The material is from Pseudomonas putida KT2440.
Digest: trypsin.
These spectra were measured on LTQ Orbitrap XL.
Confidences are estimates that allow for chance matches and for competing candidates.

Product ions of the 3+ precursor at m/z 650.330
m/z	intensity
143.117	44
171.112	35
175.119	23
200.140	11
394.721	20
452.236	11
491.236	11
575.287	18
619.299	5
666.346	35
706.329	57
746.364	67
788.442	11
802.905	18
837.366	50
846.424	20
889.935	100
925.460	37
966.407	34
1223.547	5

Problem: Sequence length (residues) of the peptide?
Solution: 18 amino acid residues.

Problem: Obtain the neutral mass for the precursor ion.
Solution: 1947.968 Da, found by subtracting 1.00728 from the m/z and multiplying the difference by 3.

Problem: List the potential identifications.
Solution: VASSLC[Carbamidomethyl]TIVDDGTLEGRR (99%)

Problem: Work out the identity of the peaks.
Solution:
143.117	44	a2+
171.112	35	b2+
175.119	23	y1+
200.140	11	?
394.721	20	y7++
452.236	11	y8++
491.236	11	?
575.287	18	?
619.299	5	?
666.346	35	y12++
706.329	57	?
746.364	67	y13++
788.442	11	y7+
802.905	18	y14++
837.366	50	?
846.424	20	y15++
889.935	100	y16++
925.460	37	y17++
966.407	34	?
1223.547	5	?
Likely interfering peptide: ASNAGGVAVSGLEMSQNAMR, 3+, precursor 650.64. Ions: 491.24 [y4+], 619.30 [y5+], 706.33 [y6+], 837.37 [y7+], 966.41 [y8+], 1223.55 [y11+]